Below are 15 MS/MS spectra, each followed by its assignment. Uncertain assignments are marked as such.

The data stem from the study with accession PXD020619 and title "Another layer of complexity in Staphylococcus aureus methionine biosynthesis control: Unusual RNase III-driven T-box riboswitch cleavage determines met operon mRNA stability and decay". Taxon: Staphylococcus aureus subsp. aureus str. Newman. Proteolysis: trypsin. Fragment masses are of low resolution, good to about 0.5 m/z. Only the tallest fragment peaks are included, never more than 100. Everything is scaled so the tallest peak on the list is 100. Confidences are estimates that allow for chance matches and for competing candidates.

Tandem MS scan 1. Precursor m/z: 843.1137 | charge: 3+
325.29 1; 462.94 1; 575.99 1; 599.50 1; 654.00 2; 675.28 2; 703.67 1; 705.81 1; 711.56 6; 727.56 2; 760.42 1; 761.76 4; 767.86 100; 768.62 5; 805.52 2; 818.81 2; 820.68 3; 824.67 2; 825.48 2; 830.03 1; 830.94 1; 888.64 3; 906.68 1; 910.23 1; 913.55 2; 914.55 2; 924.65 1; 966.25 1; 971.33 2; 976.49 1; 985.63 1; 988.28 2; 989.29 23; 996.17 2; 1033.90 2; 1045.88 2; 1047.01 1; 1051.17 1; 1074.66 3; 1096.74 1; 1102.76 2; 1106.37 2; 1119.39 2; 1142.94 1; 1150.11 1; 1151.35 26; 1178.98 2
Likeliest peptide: LLPNIPHVAIFDTAFHQTMPEK[+8.0142]
Conf.: 0.70
Could also be: something unlisted [0.30]
Fragment matches:
y17++	989.29
y18++ +I	1045.88
y20++ +PN	1151.35
y20+++	767.86
b15++	825.48

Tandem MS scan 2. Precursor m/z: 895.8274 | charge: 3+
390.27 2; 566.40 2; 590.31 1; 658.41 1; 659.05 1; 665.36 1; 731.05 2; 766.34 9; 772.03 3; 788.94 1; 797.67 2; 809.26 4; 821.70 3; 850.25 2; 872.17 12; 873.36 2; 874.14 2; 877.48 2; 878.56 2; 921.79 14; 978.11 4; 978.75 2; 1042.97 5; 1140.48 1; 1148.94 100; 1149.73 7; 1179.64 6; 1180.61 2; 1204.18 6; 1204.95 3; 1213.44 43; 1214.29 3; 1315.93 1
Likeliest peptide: FIEPDEIVTVNIK[+8.0142]PAVDQSVQSLK[+8.0142]
Conf.: 0.90
Could also be: nothing close
Chemical formula: C108[13C]12H197N25[15N]4O39 | Share of listed intensity explained: 86% | Backbone bonds with an ion: 10 of 23 | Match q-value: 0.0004
Fragment matches:
y7+	797.67
y11+	1179.64
y14++ +NIK[+8.0142]	772.03
y15++ +V	821.70
y16++ +T	872.17
y17++ +V	921.79
y18++ +I	978.11
y19++ +E	1042.97
y21++ +PD	1148.94
y21+++	766.34
y22++ +E	1213.44
y22+++	809.26
b3+ +FIE	390.27
y22-H2O++	1204.18
b16-H2O++	878.56
y11+ isotope	1180.61

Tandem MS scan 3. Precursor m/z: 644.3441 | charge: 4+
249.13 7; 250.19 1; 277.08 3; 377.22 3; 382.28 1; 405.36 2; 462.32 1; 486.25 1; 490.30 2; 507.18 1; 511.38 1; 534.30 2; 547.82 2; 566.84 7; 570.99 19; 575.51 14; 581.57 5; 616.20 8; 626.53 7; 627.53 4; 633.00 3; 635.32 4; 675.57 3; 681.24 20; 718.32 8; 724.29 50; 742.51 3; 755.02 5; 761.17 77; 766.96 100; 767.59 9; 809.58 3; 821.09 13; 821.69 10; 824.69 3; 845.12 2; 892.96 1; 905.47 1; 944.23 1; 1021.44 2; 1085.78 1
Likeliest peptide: LYQETNANAIK[+8.0142]AEGAHITPFIEK[+8.0142]
Conf.: 0.80
Could also be: something unlisted [0.20]
Fragment matches:
y6+	742.51
y15++	821.09
y19+++	681.24
y20+++ +E	724.29
y21+++ +Q	766.96
b2+ +LY	277.08
b5+ +QET	635.32
y11-H2O++	616.20
a2+	249.13
a3+	377.22

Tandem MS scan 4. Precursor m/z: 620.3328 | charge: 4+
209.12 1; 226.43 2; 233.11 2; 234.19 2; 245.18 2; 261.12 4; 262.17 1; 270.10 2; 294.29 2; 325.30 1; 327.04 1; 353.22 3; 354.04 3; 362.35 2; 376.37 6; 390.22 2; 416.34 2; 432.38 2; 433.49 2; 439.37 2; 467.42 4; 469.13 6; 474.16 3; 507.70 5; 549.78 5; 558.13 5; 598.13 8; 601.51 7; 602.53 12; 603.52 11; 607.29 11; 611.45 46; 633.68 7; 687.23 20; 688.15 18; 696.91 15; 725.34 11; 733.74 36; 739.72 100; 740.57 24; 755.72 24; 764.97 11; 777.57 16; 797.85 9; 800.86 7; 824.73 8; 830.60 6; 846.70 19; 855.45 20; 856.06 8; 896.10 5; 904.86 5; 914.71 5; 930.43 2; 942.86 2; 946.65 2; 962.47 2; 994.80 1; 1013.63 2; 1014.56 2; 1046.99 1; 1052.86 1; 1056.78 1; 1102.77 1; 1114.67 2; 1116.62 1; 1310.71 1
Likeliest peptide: WTAPLTVDETVYAQSLTDK[+8.0142]PVK[+8.0142]
Conf.: 0.90
Could also be: nothing close
Chemical formula: C100[13C]12H176N22[15N]4O36 | Share of listed intensity explained: 26% | Backbone bonds with an ion: 7 of 21 | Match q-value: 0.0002
Fragment matches:
y5+	602.53
y11++	633.68
y13++ +TV	733.74
y14++ +E	797.85
y15++ +D	855.45
y16++ +V	904.86
y21+++	764.97
b11++	607.29
y15-H2O++	846.70
y16-H2O++	896.10
y20-H2O+++ or y13-NH3++	725.34

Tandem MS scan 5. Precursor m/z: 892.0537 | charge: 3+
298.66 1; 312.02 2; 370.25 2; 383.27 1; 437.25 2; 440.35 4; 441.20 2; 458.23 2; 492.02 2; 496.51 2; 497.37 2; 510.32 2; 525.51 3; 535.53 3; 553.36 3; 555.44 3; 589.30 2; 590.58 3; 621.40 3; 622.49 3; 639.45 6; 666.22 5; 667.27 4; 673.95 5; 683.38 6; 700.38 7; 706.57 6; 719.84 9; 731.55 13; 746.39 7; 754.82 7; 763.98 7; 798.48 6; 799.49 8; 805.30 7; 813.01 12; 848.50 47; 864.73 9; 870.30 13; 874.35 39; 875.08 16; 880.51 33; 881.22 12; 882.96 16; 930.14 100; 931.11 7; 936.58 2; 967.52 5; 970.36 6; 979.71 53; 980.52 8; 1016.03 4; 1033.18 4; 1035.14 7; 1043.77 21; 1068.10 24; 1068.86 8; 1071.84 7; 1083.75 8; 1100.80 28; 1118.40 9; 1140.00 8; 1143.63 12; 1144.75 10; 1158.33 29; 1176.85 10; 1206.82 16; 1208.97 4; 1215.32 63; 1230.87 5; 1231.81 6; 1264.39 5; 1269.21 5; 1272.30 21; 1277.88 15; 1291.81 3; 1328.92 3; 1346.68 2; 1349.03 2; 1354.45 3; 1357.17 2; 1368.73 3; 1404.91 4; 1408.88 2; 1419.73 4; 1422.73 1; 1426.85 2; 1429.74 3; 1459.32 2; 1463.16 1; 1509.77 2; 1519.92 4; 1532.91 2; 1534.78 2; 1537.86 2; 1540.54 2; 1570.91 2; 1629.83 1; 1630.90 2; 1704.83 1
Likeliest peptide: MNNDNQVYAYDFEGER[+10.0083]YDVGEK[+8.0142]
Conf.: 0.99
Could also be: nothing close
Chemical formula: C102[13C]12H162N24[15N]6O42S | Share of listed intensity explained: 45% | Backbone bonds with an ion: 12 of 21 | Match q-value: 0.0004
Fragment matches:
y4+	440.35
y5+ +D	555.44
y11+	1346.68
y11++	673.95
y12++ +D	731.55
y13++ +Y	813.01
y14++ +A	848.50
y15++ +Y	930.14
y16++ +V	979.71
y17++ +Q	1043.77
y18++ +N	1100.80
y20++ +ND	1215.32
y21++ +N	1272.30
b5+	589.30
b18++	1118.40
b4-NH3+	458.23
y19++ or b19-H2O++	1158.33

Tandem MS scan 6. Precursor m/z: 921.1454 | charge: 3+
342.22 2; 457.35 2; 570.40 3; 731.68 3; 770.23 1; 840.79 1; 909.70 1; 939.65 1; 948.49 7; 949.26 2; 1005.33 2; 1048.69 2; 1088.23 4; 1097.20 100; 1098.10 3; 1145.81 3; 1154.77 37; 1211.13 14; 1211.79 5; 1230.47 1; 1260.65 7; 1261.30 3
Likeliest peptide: LEVLDPSLPIDLIIDYAHTADGMNK[+8.0142]
Conf.: 0.60
Could also be: something unlisted [0.40]
Fragment matches:
y4+	457.35
y11+	1230.47
y20+++	731.68
y23++ +VLD	1260.65
b3+ +LEV	342.22
b5+ +LD	570.40

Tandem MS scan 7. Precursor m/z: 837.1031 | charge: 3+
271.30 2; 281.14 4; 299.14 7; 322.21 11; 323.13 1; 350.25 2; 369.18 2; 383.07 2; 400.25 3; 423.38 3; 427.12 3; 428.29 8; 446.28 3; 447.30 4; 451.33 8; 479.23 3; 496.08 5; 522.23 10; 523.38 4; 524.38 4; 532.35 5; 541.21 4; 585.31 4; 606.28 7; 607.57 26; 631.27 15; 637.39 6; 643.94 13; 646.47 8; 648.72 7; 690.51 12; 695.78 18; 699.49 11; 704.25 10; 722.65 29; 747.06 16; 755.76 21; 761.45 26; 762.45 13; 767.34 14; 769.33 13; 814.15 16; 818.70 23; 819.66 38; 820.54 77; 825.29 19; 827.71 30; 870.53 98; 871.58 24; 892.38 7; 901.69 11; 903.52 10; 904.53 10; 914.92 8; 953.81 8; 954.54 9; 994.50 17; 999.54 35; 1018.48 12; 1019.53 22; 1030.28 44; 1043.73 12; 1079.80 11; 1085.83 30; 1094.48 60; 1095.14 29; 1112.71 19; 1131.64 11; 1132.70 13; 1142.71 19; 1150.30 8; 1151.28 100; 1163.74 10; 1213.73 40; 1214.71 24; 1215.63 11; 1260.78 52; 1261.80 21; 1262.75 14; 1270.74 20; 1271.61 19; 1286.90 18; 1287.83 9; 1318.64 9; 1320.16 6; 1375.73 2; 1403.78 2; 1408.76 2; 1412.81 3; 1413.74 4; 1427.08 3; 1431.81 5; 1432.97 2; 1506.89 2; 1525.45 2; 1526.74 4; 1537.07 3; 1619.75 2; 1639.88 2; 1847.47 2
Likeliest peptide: AHIEAWEK[+8.0142]EHGTIEPGTFVALR[+10.0083]
Conf.: 0.99
Could also be: nothing close
Chemical formula: C101[13C]12H171N25[15N]6O33 | Share of listed intensity explained: 52% | Backbone bonds with an ion: 13 of 21 | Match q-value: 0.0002
Fragment matches:
y3+ +ALR[+10.0083]	369.18
y8+	870.53
y9+ +E	999.54
y10+ +I	1112.71
y11+ +T	1213.73
y11++	607.57
y12+ +G	1270.74
y13++ +H	704.25
y14++ +E	769.33
y16++ +EK[+8.0142]	901.69
y17++ +W	994.50
y18++ +A	1030.28
y19++ +E	1094.48
y20++ +I	1151.28
b3+ +AHI	322.21
b5+ +EA	522.23
b11++	648.72
b12++ +T	699.49
b13++ +I	755.76
b14+ +E	1639.88
b14++	820.54
y2-NH3+	281.14
y19-H2O++	1085.83
b13-H2O++	747.06
b4+ or y4-NH3+	451.33
b12-H2O++ or b6-H2O+	690.51
b5+ isotope	523.38
y8+ isotope	871.58
y11+ isotope	1214.71
y12+ isotope	1271.61

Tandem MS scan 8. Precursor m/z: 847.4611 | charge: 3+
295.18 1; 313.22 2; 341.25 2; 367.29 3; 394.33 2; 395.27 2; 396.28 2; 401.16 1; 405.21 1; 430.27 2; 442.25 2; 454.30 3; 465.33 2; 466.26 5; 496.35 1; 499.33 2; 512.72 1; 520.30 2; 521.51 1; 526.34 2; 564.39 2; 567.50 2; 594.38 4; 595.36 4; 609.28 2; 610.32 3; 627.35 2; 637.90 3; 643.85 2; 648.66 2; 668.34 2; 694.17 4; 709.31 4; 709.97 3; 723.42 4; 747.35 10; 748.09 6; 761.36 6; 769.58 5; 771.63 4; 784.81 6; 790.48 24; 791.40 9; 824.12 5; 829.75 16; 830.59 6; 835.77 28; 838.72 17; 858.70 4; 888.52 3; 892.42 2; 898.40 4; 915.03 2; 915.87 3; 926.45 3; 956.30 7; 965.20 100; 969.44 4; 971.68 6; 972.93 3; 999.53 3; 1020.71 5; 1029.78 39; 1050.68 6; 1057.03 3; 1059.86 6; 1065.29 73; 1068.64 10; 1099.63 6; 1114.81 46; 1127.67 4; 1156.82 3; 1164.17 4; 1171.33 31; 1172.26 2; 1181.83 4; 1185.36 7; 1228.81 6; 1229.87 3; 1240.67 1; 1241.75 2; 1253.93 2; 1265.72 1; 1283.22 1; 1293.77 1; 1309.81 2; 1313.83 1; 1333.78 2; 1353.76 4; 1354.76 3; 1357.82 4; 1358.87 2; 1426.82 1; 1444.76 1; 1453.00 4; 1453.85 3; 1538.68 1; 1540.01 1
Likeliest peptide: QAIVAEPAGALSVSALENYK[+8.0142]DHIK[+8.0142]
Conf.: 0.90
Could also be: nothing close
Chemical formula: C100[13C]12H182N26[15N]4O36 | Share of listed intensity explained: 51% | Backbone bonds with an ion: 8 of 23 | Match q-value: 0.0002
Fragment matches:
y11+	1333.78
y18++	965.20
y19++ +E	1029.78
y20++ +A	1065.29
y21++ +V	1114.81
y22++ +I	1171.33
b7+	709.31
b21++	1068.64
b4-NH3+	395.27
b5-NH3+	466.26
b6-H2O+	594.38
b23-H2O+++ or b23-NH3+++	790.48

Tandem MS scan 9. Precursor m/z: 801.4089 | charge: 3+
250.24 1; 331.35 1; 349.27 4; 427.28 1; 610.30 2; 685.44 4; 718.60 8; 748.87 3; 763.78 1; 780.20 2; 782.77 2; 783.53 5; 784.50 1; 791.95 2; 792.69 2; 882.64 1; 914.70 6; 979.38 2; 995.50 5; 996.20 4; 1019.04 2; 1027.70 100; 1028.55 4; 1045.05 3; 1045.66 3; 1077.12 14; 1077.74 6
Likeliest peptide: LK[+8.0142]VPEPVNQNIYEM[+15.9949]NR[+10.0083]EER[+10.0083]
Conf.: 0.90
Could also be: nothing close
Chemical formula: C83[13C]18H164N20[15N]10O34S | Share of listed intensity explained: 77% | Backbone bonds with an ion: 4 of 18 | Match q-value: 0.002
Fragment matches:
y14++	914.70
y14+++	610.30
y16++ +PE	1027.70
y16+++	685.44
y17++ +V	1077.12
y17+++	718.60
b2+ +LK[+8.0142]	250.24
b3+ +V	349.27
b17++	1045.05
b9-H2O+	995.50

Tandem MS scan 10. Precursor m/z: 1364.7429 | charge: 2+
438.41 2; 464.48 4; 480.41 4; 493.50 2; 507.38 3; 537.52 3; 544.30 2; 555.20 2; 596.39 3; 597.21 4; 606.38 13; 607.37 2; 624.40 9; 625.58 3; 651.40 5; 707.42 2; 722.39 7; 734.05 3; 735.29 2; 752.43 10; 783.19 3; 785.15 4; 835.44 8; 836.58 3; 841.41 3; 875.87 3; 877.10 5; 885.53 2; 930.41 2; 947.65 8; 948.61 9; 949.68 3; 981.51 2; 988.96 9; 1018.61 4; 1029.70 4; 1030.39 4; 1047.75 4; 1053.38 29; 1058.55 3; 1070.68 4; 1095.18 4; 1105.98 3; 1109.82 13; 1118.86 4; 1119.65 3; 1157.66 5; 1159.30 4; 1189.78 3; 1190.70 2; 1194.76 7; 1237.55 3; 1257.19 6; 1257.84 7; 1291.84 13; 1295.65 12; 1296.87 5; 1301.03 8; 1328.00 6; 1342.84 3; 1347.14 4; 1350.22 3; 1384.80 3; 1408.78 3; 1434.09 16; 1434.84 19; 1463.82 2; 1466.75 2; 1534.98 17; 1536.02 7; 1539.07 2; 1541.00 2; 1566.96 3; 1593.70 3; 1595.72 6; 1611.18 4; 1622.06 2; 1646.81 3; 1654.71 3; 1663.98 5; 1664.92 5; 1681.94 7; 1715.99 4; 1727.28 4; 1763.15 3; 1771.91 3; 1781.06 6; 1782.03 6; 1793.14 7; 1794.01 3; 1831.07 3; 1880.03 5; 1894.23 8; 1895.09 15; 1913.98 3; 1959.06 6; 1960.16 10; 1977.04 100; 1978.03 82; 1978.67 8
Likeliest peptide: AGSPVVLKPSEETPFAAVILAEIFDK
Conf.: 0.99
Could also be: nothing close
Chemical formula: C127H202N28O38 | Share of listed intensity explained: 63% | Backbone bonds with an ion: 14 of 25 | Cleavage: one end was not made by the enzyme
Fragment matches:
y5+	651.40
y6+ +A	722.39
y7+ +L	835.44
y8+ +I	948.61
y10+ +AV	1118.86
y11+ +A	1189.78
y13+ +PF	1434.09
y14+ +T	1534.98
y16+ +EE	1793.14
y17+ +S	1880.03
y18+ +P	1977.04
y18++	988.96
y19++ +K	1053.38
y20++ +L	1109.82
b7+	624.40
b8+ +K	752.43
b12+	1194.76
b13+ +T	1295.65
b17+	1681.94
b18+ +V	1781.06
b19+ +I	1894.23
y9-H2O+	1029.70
y18-H2O+	1959.06
y18-NH3+	1960.16
b7-H2O+	606.38
a7+	596.39
b25++ or y24-H2O++	1291.84
b7-H2O+ isotope	607.37
b7+ isotope	625.58
y7+ isotope	836.58
y8+ isotope	949.68
y11+ isotope	1190.70
y14+ isotope	1536.02
b18+ isotope	1782.03
y16+ isotope	1794.01
y18+ isotope	1978.03

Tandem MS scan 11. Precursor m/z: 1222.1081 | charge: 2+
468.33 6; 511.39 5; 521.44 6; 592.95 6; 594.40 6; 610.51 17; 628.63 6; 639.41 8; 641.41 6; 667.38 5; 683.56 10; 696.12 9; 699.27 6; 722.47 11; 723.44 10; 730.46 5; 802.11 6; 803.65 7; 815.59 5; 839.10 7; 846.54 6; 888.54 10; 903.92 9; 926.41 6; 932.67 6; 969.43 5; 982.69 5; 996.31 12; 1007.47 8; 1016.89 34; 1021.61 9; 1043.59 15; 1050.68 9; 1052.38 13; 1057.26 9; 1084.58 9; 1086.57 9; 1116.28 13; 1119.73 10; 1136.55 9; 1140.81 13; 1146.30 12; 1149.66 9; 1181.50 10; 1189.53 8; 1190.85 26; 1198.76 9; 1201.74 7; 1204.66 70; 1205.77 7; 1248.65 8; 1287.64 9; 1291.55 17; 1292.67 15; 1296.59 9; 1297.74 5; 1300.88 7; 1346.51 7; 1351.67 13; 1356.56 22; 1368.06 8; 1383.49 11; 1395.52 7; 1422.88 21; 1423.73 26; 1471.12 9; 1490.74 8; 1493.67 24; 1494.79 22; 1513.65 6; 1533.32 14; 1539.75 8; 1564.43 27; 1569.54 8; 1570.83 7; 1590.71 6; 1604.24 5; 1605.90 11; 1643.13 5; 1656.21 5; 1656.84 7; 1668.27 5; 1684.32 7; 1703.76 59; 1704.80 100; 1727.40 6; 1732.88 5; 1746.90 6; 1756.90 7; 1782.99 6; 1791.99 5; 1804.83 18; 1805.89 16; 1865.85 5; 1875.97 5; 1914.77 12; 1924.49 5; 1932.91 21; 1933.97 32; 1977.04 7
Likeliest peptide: NLIAVGATPLAMTDC[+57.0215]LNYGSPEK[+8.0142]
Conf.: 0.99
Could also be: nothing close
Chemical formula: C99[13C]6H171N25[15N]2O35S2 | Share of listed intensity explained: 25% | Backbone bonds with an ion: 9 of 22 | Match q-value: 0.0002
Fragment matches:
y4+	468.33
y11+	1291.55
y13+ +AM	1493.67
y15+ +PL	1703.76
y16+ +T	1804.83
y17+ +A	1875.97
y18+ +G	1932.91
y19++ +V	1016.89
b5+	511.39
b7+ +GA	639.41
b11+	1021.61
y19-H2O++	1007.47
b8-H2O+	722.47
b10-H2O+	932.67
b14-NH3+	1351.67
y11+ isotope	1292.67
y13+ isotope	1494.79
y16+ isotope	1805.89

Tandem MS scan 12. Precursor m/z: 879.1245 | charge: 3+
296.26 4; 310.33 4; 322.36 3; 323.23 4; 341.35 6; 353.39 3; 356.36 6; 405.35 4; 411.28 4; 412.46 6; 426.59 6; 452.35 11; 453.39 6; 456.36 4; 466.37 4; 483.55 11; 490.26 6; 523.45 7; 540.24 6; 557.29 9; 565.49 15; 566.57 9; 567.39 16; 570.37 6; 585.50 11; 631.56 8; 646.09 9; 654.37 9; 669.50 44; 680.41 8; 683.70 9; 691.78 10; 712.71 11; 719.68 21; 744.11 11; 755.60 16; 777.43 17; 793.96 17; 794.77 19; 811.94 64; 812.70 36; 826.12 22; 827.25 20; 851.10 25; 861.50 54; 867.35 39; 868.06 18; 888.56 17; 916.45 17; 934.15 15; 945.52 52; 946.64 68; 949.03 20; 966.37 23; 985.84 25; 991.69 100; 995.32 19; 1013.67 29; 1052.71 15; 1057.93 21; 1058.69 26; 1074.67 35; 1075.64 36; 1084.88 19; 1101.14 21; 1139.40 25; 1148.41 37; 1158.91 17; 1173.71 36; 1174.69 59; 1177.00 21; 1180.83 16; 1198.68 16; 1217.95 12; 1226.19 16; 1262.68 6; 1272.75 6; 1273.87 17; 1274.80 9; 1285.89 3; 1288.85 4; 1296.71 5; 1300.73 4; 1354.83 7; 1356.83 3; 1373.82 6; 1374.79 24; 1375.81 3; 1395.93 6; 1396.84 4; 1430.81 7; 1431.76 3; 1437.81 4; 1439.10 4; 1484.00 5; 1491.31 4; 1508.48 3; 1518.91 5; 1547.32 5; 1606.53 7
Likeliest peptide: GFVVEVDGEK[+8.0142]QQLNAGTSVWAAGVR[+10.0083]
Conf.: 0.99
Could also be: nothing close
Chemical formula: C103[13C]12H181N27[15N]6O37 | Share of listed intensity explained: 20% | Backbone bonds with an ion: 8 of 24 | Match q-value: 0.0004
Fragment matches:
y3+ +GVR[+10.0083]	341.35
y6+ +WAA	669.50
y10+	1013.67
y12+ +NA	1198.68
y18++	945.52
y20++ +VD	1052.71
b13+	1437.81
b13++	719.68
b15++ +NA	811.94
b22++	1148.41
b23++ +G	1177.00
b24++ +V	1226.19
y3-H2O+	323.23

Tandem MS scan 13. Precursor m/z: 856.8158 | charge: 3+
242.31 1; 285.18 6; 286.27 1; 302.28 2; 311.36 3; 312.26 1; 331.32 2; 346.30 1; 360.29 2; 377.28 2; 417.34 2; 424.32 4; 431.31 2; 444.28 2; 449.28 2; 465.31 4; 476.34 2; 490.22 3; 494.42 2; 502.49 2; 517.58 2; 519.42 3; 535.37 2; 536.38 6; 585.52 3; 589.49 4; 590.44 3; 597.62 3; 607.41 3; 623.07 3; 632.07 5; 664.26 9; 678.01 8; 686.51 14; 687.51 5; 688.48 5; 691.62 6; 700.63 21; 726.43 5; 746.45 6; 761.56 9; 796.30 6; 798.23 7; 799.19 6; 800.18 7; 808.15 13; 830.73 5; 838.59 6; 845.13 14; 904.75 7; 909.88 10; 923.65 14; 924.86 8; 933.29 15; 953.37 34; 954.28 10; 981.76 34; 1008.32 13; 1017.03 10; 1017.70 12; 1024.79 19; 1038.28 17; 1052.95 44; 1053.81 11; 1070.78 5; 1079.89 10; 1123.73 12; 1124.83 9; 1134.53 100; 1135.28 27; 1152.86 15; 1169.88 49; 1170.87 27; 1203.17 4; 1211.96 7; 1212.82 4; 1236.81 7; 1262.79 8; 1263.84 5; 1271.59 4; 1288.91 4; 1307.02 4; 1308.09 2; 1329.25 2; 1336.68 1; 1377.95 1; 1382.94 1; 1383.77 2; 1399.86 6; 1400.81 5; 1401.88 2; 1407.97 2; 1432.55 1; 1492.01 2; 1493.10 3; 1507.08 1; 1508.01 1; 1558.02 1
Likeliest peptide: [+26.0157]-FKYAQSLNVNAHPVIVGPITFVK
Conf.: 0.85
Could also be: something unlisted [0.15]
Share of listed intensity explained: 62% | Backbone bonds with an ion: 14 of 22 | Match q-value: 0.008
Fragment matches:
y4+	494.42
y5+ +I	607.41
y7+ +GP	761.56
y11+	1169.88
y11++	585.52
y14++ +NAH	746.45
y15++ +V	796.30
y17++ +LN	909.88
y18++ +S	953.37
y19++ +Q	1017.03
y20++ +A	1052.95
y21++ +Y	1134.53
b3+ +[+26.0157]-FKY	465.31
b4+ +A	536.38
b5+ +Q	664.26
b11+	1262.79
b11++	632.07
b12+ +H	1399.86
b12++	700.63
b16++	904.75
b17++ +G	933.29
b18++ +P	981.76
b19++ +I	1038.28
b22++ +TFV	1211.96
b22+++	808.15
y4-H2O+	476.34
y19-H2O++	1008.32
b2-NH3+	285.18
b20-H2O++	1079.89
y6-H2O+ or b19-H2O+++	686.51
y11+ isotope	1170.87
b11+ isotope	1263.84
b12+ isotope	1400.81

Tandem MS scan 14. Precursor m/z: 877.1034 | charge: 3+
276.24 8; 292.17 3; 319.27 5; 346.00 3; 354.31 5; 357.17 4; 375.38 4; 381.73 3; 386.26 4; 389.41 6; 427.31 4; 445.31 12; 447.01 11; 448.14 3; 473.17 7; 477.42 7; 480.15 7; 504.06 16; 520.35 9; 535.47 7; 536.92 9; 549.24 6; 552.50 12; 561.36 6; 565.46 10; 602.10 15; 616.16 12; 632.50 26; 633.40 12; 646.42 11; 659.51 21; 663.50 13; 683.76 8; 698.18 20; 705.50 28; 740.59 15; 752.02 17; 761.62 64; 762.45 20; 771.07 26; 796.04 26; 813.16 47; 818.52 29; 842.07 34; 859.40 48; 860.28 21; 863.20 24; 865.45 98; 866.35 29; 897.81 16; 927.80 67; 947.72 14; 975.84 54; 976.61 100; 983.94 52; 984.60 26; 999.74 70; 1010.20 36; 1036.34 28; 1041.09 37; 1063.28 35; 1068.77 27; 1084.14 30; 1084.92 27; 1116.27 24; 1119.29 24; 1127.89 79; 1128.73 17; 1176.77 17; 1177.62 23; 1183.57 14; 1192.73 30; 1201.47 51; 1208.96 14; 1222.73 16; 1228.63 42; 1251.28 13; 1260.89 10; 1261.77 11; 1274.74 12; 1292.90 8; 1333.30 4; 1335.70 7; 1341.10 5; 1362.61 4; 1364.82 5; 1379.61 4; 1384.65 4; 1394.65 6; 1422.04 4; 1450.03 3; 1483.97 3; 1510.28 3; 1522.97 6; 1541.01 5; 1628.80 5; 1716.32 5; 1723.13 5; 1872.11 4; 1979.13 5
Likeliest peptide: IDFSSILETFK[+57.0215]DSLSQEQEVTR
Conf.: 0.30
Could also be: IDFSSILETFKD[+57.0215]SLSQEQEVTR [0.30]; IDFSSILE[+57.0215]TFKDSLSQEQEVTR [0.10]; something unlisted [0.30]
Same sequence; the site is what is uncertain.
Fragment matches, assuming the first:
y2+ +TR	276.24
y3+ +V	375.38
y5+ +QE	632.50
y6+ +E	761.62
y8+ +SQ	976.61
y10+ +SL	1176.77
y11++ +D	646.42
y14++ +TFK[+57.0215]	863.20
y15++ +E	927.80
y16++ +L	983.94
y18++ +SI	1084.14
y20++ +FS	1201.47
b6+	663.50
b13++	771.07
b17++	999.74
b18++ +Q	1063.28
b20++ +EV	1177.62
y3-H2O+	357.17
b14-H2O++	818.52
y7++ or b4-H2O+	445.31
y4+ or b9++	504.06
y19++ or b19++	1127.89
y5+ isotope	633.40
y6+ isotope	762.45

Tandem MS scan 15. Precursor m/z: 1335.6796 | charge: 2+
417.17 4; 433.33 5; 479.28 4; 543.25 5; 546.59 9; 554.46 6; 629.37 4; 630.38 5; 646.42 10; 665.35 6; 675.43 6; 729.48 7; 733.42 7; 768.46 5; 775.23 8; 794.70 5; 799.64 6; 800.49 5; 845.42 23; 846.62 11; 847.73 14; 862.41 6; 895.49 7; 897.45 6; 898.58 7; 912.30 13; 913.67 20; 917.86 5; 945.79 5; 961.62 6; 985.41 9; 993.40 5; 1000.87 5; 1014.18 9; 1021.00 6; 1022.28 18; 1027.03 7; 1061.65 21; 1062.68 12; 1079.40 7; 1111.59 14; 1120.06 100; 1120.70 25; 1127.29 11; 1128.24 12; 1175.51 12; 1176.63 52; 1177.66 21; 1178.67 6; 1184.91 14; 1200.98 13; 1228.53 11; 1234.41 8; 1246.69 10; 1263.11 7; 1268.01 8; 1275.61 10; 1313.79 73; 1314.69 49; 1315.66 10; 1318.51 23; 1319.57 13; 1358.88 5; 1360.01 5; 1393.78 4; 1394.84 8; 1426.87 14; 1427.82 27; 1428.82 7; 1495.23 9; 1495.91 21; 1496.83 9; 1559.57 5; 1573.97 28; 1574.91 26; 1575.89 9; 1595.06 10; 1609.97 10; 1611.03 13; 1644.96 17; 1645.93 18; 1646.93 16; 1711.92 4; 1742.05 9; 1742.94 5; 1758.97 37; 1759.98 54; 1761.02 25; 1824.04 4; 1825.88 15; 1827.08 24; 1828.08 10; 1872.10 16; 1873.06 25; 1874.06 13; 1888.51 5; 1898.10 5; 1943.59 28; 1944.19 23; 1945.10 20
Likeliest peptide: FGVEPVVAINAFIHDTDAEVEYVK[+8.0142]
Conf.: 0.99
Could also be: nothing close
Chemical formula: C117[13C]6H184N26[15N]2O38 | Share of listed intensity explained: 40% | Backbone bonds with an ion: 11 of 23 | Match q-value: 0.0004
Fragment matches:
y7+	845.42
y9+ +TD	1061.65
y10+ +D	1176.63
y11+ +H	1313.79
y12+ +I	1426.87
y13+ +F	1573.97
y14+ +A	1644.96
y15+ +N	1758.97
y16+ +I	1872.10
y20++	1120.06
b4+	433.33
b6+ +PV	629.37
b8+ +VA	799.64
b15+	1609.97
b17+ +TD	1825.88
b17++	913.67
y9+ isotope	1062.68
y10+ isotope	1177.66
y11+ isotope	1314.69
y13+ isotope	1574.91
y14+ isotope	1645.93